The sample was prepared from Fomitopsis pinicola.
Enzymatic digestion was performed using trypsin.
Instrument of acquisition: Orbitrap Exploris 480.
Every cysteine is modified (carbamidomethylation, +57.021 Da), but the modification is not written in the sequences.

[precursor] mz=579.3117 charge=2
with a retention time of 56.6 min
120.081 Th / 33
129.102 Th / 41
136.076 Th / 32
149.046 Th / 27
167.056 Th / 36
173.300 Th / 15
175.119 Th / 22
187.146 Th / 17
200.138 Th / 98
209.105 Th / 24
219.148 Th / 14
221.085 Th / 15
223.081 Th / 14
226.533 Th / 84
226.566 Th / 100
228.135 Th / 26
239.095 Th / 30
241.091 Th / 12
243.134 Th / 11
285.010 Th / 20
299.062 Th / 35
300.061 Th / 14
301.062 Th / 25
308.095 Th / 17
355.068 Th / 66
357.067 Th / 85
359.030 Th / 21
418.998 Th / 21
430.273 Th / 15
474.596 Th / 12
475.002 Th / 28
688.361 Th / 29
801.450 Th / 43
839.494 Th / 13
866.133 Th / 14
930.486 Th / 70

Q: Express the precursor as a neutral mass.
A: Take the m/z, subtract 1.00728, multiply what remains by 2, and you get 1156.609 Da.

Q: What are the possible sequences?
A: NIELEEALAR 99%

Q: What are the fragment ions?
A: y1 = 175.119, a2 = 200.138, b2 = 228.135, y4 = 430.273, y6 = 688.361, y7 = 801.450, y8 = 930.486

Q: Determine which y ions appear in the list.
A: y1, y4, y6, y7 and y8.

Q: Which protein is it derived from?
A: Uncharacterized protein (FOMPIDRAFT_1165784, S8DYD0, Fomitopsis schrenkii), residues 1528 to 1537.

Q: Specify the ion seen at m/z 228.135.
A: m/z 228.135 is identified as b2, representing the first 2 residues (NI), charge 1+.

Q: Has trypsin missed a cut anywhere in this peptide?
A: Missed cleavages: none.